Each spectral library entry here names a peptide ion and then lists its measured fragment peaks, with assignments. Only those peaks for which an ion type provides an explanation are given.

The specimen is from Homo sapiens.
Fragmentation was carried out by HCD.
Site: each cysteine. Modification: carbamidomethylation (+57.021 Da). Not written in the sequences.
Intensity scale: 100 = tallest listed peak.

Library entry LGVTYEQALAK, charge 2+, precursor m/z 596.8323
129.10 100 y1-H2O
130.09 19 y1-NH3
136.08 75 imm(Y)
143.12 23 a2
147.11 51 y1
171.11 87 b2
200.14 11 y2-H2O
201.12 37 y2-NH3
218.15 38 y2
240.13 21 int. GVT-H2O
242.19 11 a3
258.14 40 int. GVT
270.18 27 b3
311.14 19 int. EQA-H2O
313.19 22 int. QAL
329.15 30 int. EQA
331.23 54 y3
353.22 25 b4-H2O
371.23 16 b4
394.16 18 int. TYE
402.27 58 y4
421.17 23 int. YEQ
503.26 17 y9-NH3(2+)
513.31 19 y5-NH3
Chance of being right: 99%